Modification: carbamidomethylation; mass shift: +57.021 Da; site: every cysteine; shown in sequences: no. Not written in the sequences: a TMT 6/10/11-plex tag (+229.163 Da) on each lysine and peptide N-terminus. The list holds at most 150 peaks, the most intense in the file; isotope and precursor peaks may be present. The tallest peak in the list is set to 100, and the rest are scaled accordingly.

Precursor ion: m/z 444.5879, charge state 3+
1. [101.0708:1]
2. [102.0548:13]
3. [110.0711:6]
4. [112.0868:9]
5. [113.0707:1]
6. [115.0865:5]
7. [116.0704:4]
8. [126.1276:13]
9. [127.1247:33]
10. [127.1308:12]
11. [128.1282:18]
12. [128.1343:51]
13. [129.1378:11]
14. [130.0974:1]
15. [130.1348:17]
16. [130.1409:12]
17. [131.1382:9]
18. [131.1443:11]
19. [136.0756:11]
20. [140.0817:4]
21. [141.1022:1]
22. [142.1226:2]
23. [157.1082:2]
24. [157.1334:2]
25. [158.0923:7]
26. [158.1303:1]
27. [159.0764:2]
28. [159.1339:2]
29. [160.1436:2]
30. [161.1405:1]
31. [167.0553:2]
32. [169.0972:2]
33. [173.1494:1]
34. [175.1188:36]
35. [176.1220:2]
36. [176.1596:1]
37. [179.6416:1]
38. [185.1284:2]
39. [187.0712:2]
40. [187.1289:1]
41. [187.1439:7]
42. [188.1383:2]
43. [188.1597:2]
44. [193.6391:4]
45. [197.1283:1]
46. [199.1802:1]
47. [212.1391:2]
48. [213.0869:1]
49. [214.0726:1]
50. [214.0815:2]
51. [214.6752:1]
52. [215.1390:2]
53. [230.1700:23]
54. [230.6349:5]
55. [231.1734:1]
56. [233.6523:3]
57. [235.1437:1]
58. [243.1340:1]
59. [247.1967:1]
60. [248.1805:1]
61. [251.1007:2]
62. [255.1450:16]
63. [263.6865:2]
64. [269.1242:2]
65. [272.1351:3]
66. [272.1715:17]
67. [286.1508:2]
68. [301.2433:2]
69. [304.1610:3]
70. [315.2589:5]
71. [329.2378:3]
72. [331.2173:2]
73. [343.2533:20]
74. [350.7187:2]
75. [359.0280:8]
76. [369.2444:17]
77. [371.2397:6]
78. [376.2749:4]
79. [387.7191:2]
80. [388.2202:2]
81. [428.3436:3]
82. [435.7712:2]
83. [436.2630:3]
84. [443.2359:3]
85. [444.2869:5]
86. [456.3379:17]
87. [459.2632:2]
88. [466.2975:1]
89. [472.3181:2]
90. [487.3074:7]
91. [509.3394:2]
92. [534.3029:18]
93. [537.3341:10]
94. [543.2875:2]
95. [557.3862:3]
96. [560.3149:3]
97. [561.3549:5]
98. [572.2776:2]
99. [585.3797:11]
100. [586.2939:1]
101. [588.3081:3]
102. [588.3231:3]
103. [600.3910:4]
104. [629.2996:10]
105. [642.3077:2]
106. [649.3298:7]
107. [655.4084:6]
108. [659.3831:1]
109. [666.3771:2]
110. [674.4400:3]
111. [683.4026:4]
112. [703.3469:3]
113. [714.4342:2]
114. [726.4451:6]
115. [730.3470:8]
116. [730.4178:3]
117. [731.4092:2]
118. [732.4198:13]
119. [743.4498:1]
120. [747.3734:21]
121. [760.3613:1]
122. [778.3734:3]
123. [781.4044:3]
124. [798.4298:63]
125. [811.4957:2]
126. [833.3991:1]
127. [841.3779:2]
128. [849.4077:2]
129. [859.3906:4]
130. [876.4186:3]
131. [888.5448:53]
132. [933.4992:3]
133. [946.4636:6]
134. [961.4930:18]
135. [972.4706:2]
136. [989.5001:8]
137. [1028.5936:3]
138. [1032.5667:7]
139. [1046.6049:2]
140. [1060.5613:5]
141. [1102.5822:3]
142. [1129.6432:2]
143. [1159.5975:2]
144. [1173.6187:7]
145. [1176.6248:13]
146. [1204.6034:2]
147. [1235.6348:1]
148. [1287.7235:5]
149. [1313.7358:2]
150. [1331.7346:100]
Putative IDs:
  LIETGERER, firm, 99%
PTMs: only the fixed ones | Molecular formula: C53[13C]4H99N16[15N]O19 | Calculated mass: 1330.7408 Da | Error: +0.8 ppm | Bonds covered: 7 of 8 | Source protein: Transcription and mRNA export factor ENY2 (ENY2, Q9NPA8) | Residues: 20-28 | Neutral mass: 1330.742 Da | Order not shown by the fragments: T4-G5
Explained peaks: 102.0548: immonium E, 112.0868: immonium R-NH3, 126.1276: reporter ion, 127.1247: reporter ion, 127.1308: reporter ion, 128.1282: reporter ion, 128.1343: reporter ion, 129.1378: reporter ion, 130.1348: reporter ion, 130.1409: reporter ion, 131.1382: reporter ion, 131.1443: reporter ion, 157.1082: y1-H2O, 158.0923: y1-NH3, 175.1188: y1, 176.1220: y1 iso1, 230.1700: tag ion, 230.6349: y3^2, 231.1734: tag ion iso1, 286.1508: y2-H2O, 304.1610: y2, 315.2589: a1, 343.2533: b1, 428.3436: a2, 456.3379: b2, 557.3862: a3, 572.2776: y4-NH3, 585.3797: b3, 629.2996: y5-NH3, 666.3771: prec^2, 730.3470: y6-NH3, 743.4498: b5, 747.3734: y6, 859.3906: y7-NH3, 876.4186: y7, 972.4706: y8-NH3, 989.5001: y8, 1028.5936: b7

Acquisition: organism=Homo sapiens. Conditions of this sample: material: esophageal biopsy; multiplexed: Barrett's esophagus, paired adjacent normal and non-Barrett's control biopsies. Enzyme: trypsin. Instrument = Q Exactive HF-X. Processing: isotope clusters collapsed and converted to charge 1; other peaks left as measured.